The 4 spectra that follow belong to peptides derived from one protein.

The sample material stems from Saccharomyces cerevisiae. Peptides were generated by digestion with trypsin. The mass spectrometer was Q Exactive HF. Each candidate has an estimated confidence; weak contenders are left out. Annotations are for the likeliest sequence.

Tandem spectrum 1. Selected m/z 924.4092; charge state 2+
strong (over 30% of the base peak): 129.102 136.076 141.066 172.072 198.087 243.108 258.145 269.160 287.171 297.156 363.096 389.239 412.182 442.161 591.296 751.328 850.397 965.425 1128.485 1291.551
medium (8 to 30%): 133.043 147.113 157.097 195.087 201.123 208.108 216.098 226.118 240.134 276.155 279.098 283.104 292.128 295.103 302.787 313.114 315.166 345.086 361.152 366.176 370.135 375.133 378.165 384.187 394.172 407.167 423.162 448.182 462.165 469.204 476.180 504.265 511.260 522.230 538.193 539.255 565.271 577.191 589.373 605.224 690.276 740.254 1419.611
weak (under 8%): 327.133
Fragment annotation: 147.113: y1 +K, 276.155: y2 +E, 389.239: y3 +I, 504.265: y4 +D, 591.296: y5 +S, 751.328: y6 +C[Carbamidomethyl], 850.397: y7 +V, 965.425: y8 +D, 1128.485: y9 +Y, 1291.551: y10 +Y, 1419.611: y12 +GA, 216.098: b3 +GTG, 315.166: b4 +V, 129.102: y1-H2O, 258.145: y2-H2O, 141.066: b2-H2O, 198.087: b3-H2O, 297.156: b4-H2O, 412.182: b5-NH3, 469.204: b6-NH3, 539.255: b7-H2O, 287.171: a4, 157.097: internal-GV, 172.072: internal-NG, 243.108: internal-NGA, 279.098: internal-YD, 292.128: internal-GAY, 327.133: internal-YY, 345.086: internal-C[Carbamidomethyl]SD-H2O, 363.096: internal-C[Carbamidomethyl]SD, 375.133: internal-DVC[Carbamidomethyl], 378.165: internal-YDV, 442.161: internal-YYD, 462.165: internal-DVC[Carbamidomethyl]S, 476.180: internal-C[Carbamidomethyl]SDI, 538.193: internal-YDVC[Carbamidomethyl], 133.043: imm(C(cam)), 136.076: imm(Y)
Leading candidate: GTGVNGAYYDVC[Carbamidomethyl]SDIEK
Reliability: firm, 99%
Close rivals: none close

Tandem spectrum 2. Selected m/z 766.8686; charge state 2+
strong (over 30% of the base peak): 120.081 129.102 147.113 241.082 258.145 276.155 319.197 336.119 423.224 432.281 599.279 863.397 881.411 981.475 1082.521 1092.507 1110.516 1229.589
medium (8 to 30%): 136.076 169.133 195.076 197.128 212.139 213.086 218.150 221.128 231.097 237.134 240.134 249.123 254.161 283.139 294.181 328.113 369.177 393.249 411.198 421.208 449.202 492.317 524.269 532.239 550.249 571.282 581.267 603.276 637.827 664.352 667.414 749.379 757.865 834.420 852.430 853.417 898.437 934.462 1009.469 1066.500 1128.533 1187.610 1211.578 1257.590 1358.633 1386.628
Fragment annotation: 147.113: y1 +K, 276.155: y2 +E, 423.224: y3 +F, 524.269: y4 +T, 934.462: y8, 1187.610: y10 +PR, 637.827: y11^2 +S, 599.279: b5, 881.411: b8 +PGQ, 1009.469: b9 +Q, 1110.516: b10 +T, 1257.590: b11 +F, 1386.628: b12 +E, 129.102: y1-H2O, 258.145: y2-H2O, 241.082: b2-H2O, 328.113: b3-H2O, 581.267: b5-H2O, 863.397: b8-H2O, 1092.507: b10-H2O, 231.097: a2, 571.282: a5, 853.417: a8, 981.475: a9, 1082.521: a10, 1229.589: a11, 1358.633: a12, 757.865: p-H2O^2, 221.128: internal-TF-CO, 249.123: internal-TF, 254.161: internal-PR, 283.139: internal-PGQ, 411.198: internal-PGQQ, 664.352: internal-PRPGQQ, 120.081: imm(F)
Leading candidate: EESPRPGQQTFEK
Reliability: firm, 99%
Close rivals: none close

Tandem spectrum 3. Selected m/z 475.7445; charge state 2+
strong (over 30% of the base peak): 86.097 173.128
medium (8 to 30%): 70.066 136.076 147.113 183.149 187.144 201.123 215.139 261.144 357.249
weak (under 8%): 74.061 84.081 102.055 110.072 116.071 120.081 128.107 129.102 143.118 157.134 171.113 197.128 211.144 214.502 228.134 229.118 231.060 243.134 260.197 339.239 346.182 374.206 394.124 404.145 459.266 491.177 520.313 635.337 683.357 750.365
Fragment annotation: 147.113: y1 +K, 260.197: y2 +I, 357.249: y3 +P, 520.313: y4 +Y, 635.337: y5 +D, 750.365: y6 +D, 201.123: b2 +SL, 129.102: y1-H2O, 339.239: y3-H2O, 173.128: a2, 183.149: internal-PI-CO, 211.144: internal-PI, 229.118: internal-LD, 231.060: internal-DD, 374.206: internal-YPI, 394.124: internal-DDY, 491.177: internal-DDYP, 70.066: imm(P), 84.081: imm(K-NH3), 86.097: imm(L/I), 136.076: imm(Y)
Leading candidate: SLDDYPIK
Reliability: firm, 99%
Close rivals: none close

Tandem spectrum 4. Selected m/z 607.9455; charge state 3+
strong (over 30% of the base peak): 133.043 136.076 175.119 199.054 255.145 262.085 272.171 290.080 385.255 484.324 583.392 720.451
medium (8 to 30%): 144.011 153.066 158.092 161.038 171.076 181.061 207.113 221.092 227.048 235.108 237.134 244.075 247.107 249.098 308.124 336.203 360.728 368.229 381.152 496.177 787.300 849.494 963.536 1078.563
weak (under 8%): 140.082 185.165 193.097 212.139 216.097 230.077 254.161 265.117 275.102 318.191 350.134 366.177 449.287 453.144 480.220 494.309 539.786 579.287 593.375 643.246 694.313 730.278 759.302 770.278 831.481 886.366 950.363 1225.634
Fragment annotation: 175.119: y1 +R, 272.171: y2 +P, 385.255: y3 +L, 484.324: y4 +V, 583.392: y5 +V, 720.451: y6 +H, 360.728: y6^2, 849.494: y7 +E, 963.536: y8 +N, 1078.563: y9 +D, 539.786: y9^2, 1225.634: y10 +F, 290.080: b2 +C[Carbamidomethyl]E, 453.144: b3 +Y, 158.092: y1-NH3, 254.161: y2-H2O, 255.145: y2-NH3, 368.229: y3-NH3, 831.481: y7-H2O, 133.043: a1, 262.085: a2, 193.097: internal-YG-CO, 207.113: internal-SF-CO, 221.092: internal-YG, 230.077: internal-DN, 235.108: internal-SF, 237.134: internal-HV, 308.124: internal-YGS, 336.203: internal-HVV, 350.134: internal-EYG, 366.177: internal-EHV, 381.152: internal-NEH, 449.287: internal-HVVL, 480.220: internal-NEHV, 496.177: internal-DNEH, 136.076: imm(Y)
Leading candidate: C[Carbamidomethyl]EYGSFDNEHVVLPR
Reliability: firm, 99%
Close rivals: none close

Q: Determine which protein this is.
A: Hexokinase-2 (HXK2, P04807).

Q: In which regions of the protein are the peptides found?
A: GTGVNGAYYDVCSDIEK (233-249), CEYGSFDNEHVVLPR (268-282), EESPRPGQQTFEK (291-303), SLDDYPIK (445-452).

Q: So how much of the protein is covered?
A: Of the 486 residues in the protein, the peptides cover 53, or 11%.